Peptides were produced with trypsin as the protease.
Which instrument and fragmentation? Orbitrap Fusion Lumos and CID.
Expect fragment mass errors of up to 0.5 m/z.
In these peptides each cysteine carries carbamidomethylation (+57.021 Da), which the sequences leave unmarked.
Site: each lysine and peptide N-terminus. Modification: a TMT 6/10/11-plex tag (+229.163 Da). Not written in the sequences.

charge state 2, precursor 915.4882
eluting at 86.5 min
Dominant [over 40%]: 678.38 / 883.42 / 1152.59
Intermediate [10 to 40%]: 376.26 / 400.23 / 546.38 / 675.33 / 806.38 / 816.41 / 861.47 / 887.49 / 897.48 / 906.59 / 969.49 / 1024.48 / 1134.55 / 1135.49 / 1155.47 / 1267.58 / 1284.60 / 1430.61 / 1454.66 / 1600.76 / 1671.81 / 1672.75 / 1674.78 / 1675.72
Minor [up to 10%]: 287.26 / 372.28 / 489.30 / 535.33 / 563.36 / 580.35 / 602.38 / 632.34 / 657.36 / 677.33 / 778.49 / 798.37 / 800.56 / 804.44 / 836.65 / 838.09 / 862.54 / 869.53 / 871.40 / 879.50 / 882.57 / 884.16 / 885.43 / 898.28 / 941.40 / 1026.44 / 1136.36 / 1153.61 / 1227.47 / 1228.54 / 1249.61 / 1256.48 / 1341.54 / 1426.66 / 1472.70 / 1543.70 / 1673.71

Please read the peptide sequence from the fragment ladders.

A precursor at m/z 915.4882 with charge 2+ means a neutral mass of 1828.962 Da.

The y ions, taken from the C-terminus, build up from water plus a proton (19.018):
y1 376.26: +357.24 = K(+229.16)
y2 489.30: +113.04 = L/I
y3 546.38: +57.08 = G
y4 675.33: +128.95 = E
y5 804.44: +129.11 = E
y6 861.47: +57.03 = G
y7 1024.48: +163.01 = Y
y8 1152.59: +128.11 = Q
y9 1267.58: +114.99 = D
y10 1430.61: +163.03 = Y
y11 1543.70: +113.09 = L/I
From: last y ion; to: whole peptide (MH+); difference: 286.27 = G with the terminal +229.16

b series, N-terminal residue first, counted from a proton (1.007):
b1 287.26: +286.25 = G with the terminal +229.16
b2 400.23: +112.97 = L/I
b3 563.36: +163.13 = Y
b4 678.38: +115.02 = D
b5 806.38: +128.00 = Q
b6 969.49: +163.11 = Y
b7 1026.44: +56.95 = G
b8 1155.47: +129.03 = E
b9 1284.60: +129.13 = E
b10 1341.54: +56.94 = G
b11 1454.66: +113.12 = L/I
What is left from the last b ion to MH+ less water: 357.30 = K(+229.16)

GLYDQYGEEGLK is the matched peptide, and its calculated mass is 1828.961 Da. Note that the steps do not separate L from I.

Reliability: confident, 99%
Ions assigned:
678.38	b4
1152.59	y8
1284.60	b9
1135.49	y8-NH3
546.38	y3
906.59	precursor-H2O++
1024.48	y7
861.47	y6
675.33	y4
1155.47	b8
1454.66	b11
806.38	b5
969.49	b6
1430.61	y10
376.26	y1
1267.58	y9
1134.55	y8-H2O
400.23	b2
1341.54	b10
563.36	b3
1026.44	b7
1426.66	a11
1136.36	y8-NH3 isotope
372.28	a2
941.40	a6
804.44	y5
287.26	b1
489.30	y2
1249.61	y9-H2O
1153.61	y8 isotope
535.33	a3
1543.70	y11
862.54	y6 isotope
657.36	y4-H2O
1256.48	a9
778.49	a5